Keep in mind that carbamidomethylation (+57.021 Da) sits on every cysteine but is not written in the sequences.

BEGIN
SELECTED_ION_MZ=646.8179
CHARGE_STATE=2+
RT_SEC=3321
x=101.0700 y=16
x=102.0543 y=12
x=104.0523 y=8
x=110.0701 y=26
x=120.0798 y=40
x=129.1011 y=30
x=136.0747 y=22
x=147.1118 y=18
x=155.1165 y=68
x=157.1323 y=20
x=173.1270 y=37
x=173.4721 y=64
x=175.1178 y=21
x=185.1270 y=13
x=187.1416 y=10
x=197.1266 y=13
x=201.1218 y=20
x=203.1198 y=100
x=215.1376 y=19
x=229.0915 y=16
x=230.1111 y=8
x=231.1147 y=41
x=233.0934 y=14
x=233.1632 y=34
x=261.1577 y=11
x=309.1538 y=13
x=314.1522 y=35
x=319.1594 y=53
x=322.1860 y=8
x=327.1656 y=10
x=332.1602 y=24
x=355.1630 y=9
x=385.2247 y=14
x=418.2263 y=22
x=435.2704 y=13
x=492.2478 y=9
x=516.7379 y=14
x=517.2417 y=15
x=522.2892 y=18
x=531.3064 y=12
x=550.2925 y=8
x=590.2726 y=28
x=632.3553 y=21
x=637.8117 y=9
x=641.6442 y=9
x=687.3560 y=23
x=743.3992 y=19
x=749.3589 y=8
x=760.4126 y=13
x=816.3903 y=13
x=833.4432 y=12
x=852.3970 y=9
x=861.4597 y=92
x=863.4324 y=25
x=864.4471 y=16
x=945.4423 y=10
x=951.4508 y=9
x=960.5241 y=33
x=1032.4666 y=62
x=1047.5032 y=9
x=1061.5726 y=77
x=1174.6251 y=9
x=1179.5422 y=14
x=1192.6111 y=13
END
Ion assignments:
y1	175.1178
y2	322.1860
y3	435.2704
y4	550.2925
y5	687.3560
y6	816.3903
y7	945.4423
y8	1032.4666
y8++	516.7379
y9	1179.5422
y9++	590.2726
b2	261.1577
a2	233.1632
prec-H2O++	637.8117
E immonium	102.0543
H immonium	110.0701
F immonium	120.0798
y8++ isotope	517.2417
Proposed sequence: IFSEEHDLFR, probability 0.99
Modified residues: none
Precursor mass error: +1.2 ppm
Cleavages seen: 9 of 9
Measured neutral mass: 1291.621 Da
Stretches of unproven order: none
Likely co-fragmented peptide: VMTVTQTLVDGK, charge 2, m/z 646.35; its peaks: y1 147.1118, b2 231.1147, y3 319.1594, b3 332.1602, y4 418.2263, y6 632.3553, y7 760.4126, y8 861.4597, y10 1061.5726, y11 1192.6111

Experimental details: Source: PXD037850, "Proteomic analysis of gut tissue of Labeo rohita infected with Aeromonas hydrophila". Origin (species): Labeo rohita. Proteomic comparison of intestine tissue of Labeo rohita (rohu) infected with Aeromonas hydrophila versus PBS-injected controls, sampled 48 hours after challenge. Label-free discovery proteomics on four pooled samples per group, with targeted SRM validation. Recorded for this sample: material: intestine tissue; treatment: vehicle (PBS injection); time: 48 hours post infection. The proteins were cleaved with trypsin. Precursors were fragmented using HCD; instrument: Orbitrap Fusion.